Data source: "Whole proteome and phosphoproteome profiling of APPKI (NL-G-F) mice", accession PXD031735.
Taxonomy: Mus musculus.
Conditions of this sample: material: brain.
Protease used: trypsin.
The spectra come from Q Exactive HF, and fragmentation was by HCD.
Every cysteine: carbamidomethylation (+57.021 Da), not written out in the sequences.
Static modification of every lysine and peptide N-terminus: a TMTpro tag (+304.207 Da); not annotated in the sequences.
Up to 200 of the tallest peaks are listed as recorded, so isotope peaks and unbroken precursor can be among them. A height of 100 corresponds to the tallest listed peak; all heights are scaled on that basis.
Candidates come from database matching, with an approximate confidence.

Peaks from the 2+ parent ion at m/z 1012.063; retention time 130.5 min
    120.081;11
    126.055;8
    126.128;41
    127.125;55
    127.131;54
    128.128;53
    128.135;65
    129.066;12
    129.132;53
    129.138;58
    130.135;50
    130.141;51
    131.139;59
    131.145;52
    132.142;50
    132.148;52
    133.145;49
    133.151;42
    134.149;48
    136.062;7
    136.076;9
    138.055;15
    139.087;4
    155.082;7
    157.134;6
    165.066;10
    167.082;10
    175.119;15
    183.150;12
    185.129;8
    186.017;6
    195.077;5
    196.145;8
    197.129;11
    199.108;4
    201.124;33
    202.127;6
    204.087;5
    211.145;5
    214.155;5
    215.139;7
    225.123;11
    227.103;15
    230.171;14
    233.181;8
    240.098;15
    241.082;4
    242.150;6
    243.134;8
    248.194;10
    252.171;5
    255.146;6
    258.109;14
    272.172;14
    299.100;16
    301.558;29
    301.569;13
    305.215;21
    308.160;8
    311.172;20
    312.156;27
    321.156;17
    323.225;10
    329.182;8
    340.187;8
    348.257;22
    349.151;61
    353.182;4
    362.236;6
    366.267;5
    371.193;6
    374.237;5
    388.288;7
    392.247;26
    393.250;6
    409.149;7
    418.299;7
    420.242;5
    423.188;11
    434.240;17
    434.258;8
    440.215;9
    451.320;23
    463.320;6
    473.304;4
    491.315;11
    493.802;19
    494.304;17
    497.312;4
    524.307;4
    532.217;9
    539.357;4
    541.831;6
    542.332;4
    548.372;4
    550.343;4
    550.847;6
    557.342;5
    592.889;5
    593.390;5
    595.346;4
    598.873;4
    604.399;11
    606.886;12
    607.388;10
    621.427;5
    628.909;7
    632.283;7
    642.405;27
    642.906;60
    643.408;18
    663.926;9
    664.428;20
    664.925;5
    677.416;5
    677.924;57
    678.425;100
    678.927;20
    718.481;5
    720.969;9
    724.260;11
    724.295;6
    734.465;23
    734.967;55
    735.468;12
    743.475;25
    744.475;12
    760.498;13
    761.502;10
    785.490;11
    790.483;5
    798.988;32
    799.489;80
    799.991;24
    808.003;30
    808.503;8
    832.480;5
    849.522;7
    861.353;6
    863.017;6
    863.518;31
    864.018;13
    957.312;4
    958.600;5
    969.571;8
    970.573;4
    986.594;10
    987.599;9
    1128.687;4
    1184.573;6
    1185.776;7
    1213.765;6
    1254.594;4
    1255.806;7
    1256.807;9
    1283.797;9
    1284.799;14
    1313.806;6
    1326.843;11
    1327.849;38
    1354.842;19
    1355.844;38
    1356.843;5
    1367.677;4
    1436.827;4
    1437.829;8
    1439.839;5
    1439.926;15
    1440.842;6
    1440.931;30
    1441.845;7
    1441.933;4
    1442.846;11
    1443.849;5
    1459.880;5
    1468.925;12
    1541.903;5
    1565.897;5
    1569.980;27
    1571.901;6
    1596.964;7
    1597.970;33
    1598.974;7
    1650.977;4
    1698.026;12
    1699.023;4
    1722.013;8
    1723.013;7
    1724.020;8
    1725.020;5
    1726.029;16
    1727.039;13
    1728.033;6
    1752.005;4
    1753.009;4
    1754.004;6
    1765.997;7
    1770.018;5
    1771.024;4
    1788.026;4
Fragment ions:
128.135,tag reporter
131.139,tag reporter
129.138,tag reporter
677.924,b10++
127.125,tag reporter
127.131,tag reporter
128.128,tag reporter
129.132,tag reporter
132.148,tag reporter
131.145,tag reporter
130.141,tag reporter
130.135,tag reporter
132.142,tag reporter
133.145,tag reporter
134.149,tag reporter
133.151,tag reporter
126.128,tag reporter
201.124,y2-H3PO4
798.988,b12++
642.405,b9++
392.247,b1
743.475,b4-NH3
734.465,b11++
305.215,whole tag
1354.842,b10
299.100,y2
1284.799,b9 iso1
760.498,b4
606.886,b8++
744.475,b4-NH3 iso1
1326.843,a10
491.315,b2
604.399,b3
986.594,b6
761.502,b4 iso1
607.388,b8++ iso1
1256.807,a9 iso1
1283.797,b9
987.599,b6 iso1
329.182,y3-H3PO4
340.187,int PEL
969.571,b6-NH3
1255.806,a9
1596.964,b12
409.149,y3-H2O
371.193,int IEQ
541.831,b7-NH3++
863.017,b13++
186.017,y1
393.250,b1 iso1
550.847,b7++ iso1
463.320,a2
202.127,y2-H3PO4 iso1
958.600,a6
473.304,b2-H2O
550.343,b7++
595.346,int PELLAA
542.332,b7-NH3++ iso1
353.182,int IEQ-H2O
524.307,int PELLA
970.573,b6-NH3 iso1
Proposed peptide: SVLRPELLAAIEQLS[Phospho], near certain, 99%
Calculated monoisotopic mass: 2022.1087 Da
Intensity explained: 45%
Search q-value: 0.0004
Protein's organism: Mus musculus
Neutral mass: 2022.111 Da
Order not shown by the fragments: P5-E6